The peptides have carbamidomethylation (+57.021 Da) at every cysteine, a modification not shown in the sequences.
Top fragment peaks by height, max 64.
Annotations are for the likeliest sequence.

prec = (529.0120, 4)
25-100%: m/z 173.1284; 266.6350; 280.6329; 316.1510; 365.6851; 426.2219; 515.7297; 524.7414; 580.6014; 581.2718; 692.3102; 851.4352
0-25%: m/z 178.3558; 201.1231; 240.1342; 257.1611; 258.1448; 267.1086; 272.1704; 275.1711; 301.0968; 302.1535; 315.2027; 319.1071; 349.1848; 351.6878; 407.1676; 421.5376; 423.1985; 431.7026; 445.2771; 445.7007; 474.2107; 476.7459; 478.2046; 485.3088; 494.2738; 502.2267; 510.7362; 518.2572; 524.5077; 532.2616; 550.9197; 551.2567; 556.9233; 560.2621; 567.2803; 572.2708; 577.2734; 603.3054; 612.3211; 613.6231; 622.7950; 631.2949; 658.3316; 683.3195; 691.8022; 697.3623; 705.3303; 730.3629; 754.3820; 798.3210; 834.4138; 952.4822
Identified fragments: 275.1711 y2, 445.2771 y4, 697.3623 y6, 349.1848 y6++, 754.3820 y7, 851.4352 y8, 426.2219 y8++, 952.4822 y9, 476.7459 y9++, 612.3211 y12++, 267.1086 b2, 423.1985 b4, 560.2621 b5, 280.6329 b5++, 631.2949 b6, 316.1510 b6++, 730.3629 b7, 365.6851 b7++, 445.7007 b8++, 474.2107 b9++, 581.2718 b11++, 421.5376 b12+++, 556.9233 b16+++, 580.6014 b17+++, 613.6231 b18+++, 257.1611 y2-H2O, 258.1448 y2-NH3, 834.4138 y8-NH3, 515.7297 b10-H2O++, 572.2708 b11-H2O++, 622.7950 b12-H2O++, 532.2616 a5, 524.5077 precursor-H2O++++, 301.0968 internal CGT-H2O, 319.1071 internal CGT, 407.1676 internal PGHD, 478.2046 internal PGHDA, 577.2734 internal PGHDAV
Proposed sequence: HEVGHAVCGTLTPGHDAVQK
Certainty: high, 99%
Modified residues: only the fixed ones; Calculated mass: 2112.0171 Da; Intensity explained: 71%; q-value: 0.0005; Precursor neutral mass: 2112.019 Da; Cleavage: one end was not made by the enzyme

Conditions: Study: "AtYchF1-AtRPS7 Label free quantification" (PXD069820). Sampled organism(s): Arabidopsis thaliana. Sample details: material: whole seedlings; time: 11 days old. The digestion used trypsin. Tandem mass spectra were obtained on Orbitrap Fusion Lumos by means of HCD fragmentation.